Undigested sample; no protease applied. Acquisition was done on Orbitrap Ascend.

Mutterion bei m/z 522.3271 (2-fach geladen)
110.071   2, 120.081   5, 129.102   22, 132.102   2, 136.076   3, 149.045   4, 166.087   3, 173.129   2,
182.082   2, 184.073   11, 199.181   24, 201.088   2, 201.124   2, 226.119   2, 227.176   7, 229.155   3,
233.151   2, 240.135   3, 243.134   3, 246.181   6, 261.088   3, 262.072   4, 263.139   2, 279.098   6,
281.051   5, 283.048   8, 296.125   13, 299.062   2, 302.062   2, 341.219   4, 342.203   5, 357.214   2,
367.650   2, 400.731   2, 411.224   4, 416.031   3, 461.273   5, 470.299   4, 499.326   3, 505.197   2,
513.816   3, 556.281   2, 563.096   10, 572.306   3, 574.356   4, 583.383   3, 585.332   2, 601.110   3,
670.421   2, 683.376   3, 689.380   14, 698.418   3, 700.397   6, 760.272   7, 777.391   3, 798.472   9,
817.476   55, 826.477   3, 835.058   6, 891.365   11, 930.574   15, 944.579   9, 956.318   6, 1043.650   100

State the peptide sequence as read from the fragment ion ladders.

The precursor sits at m/z 522.3271 with charge 2+, so the neutral mass is 1042.640 Da.

With water plus a proton (19.018) as the starting point, the y ladder from the C-terminus reads:
y2 246.181: +227.163 = tentatively K + V, order unknown
y4 461.273: +215.092 = tentatively N + T, or Q + S, order unknown
y5 574.356: +113.083 = L/I
y6 689.380: +115.024 = D
y7 817.476: +128.096 = K
y8 930.574: +113.098 = L/I
Interval from the last y ion to the full peptide (MH+): 113.07 = L/I

Series: b; read from: N-terminus; start: a proton (1.007):
b2 227.176: +226.169 = maybe L/I + L/I
b4 470.299: +243.123 = tentatively D + K, or R + S, order unknown
b5 583.383: +113.084 = L/I
b6 670.421: +87.038 = S
b7 798.472: +128.051 = Q
The whole peptide (MH+ - H2O) lies 227.16 above the last b ion, matching tentatively K + V, order unknown

So far the sequence reads LLKDLSQ<227.163>, with masses in place of the unread parts. Leu and Ile weigh the same, so both are written L.

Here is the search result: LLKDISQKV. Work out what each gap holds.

KV weighs 227.163, for the gap of 227.163.
Total: 1042.639 Da calculated, 1042.640 Da from the precursor.

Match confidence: 99%
Matched peaks:
p+	1043.650
y_7+	817.476
a_2+	199.181
y_8+	930.574
y_6+	689.380
b_7+	798.472
b_2+	227.176
y_2+	246.181
y_4+	461.273
b_4+	470.299
y_5+	574.356
p-NH3++	513.816
y_2-NH3+	229.155
b_5+	583.383
b_6+	670.421
y_7-NH3++	400.731
y_3-NH3+	357.214